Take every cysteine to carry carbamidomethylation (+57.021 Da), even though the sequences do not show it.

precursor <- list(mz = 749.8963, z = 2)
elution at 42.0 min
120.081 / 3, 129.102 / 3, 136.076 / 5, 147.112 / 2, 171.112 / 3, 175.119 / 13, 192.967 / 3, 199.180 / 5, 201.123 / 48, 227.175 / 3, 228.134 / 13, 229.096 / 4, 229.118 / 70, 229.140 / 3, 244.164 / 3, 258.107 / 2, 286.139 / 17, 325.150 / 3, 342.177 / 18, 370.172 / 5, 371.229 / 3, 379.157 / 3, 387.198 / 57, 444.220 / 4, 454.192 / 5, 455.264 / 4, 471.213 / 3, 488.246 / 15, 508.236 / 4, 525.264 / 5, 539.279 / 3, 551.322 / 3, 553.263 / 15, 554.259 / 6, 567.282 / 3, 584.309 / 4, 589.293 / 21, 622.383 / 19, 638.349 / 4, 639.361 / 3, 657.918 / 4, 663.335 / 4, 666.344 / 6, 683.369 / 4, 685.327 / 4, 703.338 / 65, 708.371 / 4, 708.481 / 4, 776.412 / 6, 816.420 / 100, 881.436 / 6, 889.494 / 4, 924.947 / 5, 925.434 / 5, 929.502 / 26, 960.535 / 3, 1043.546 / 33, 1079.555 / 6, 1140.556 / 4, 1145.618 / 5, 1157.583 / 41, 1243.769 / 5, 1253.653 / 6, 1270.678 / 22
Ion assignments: y1 at 175.119, internal LL-CO at 199.180, a2 at 201.123, internal LL at 227.175, internal LN at 228.134, b2 at 229.118, internal LNN at 342.177, y3-NH3 at 370.172, y3 at 387.198, internal LNNL at 455.264, y4 at 488.246, b5-NH3 at 553.263, y5 at 589.293, b6-NH3 at 666.344, b6 at 683.369, y6-H2O at 685.327, y6 at 703.338, y7 at 816.420, y8 at 929.502, y9 at 1043.546, y10-NH3 at 1140.556, y10 at 1157.583, y11-NH3 at 1253.653, y11 at 1270.678
Plausible peptides:
1. VELNNLLNTTPDR | 0.99
Modifications: none; Calculated mass: 1497.7787 Da; Error: -0.4 ppm; Share of listed intensity explained: 77%; Bond coverage: 10 of 12; Protein match: Elongator complex protein 6 (ELP6, Q0PNE2); Location: 3-15; Taxon: Homo sapiens; Neutral mass: 1497.778 Da; Residues the ladder does not order: V1-E2, P11-D12

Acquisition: Species sampled: Homo sapiens. Ion dissociation was performed by HCD.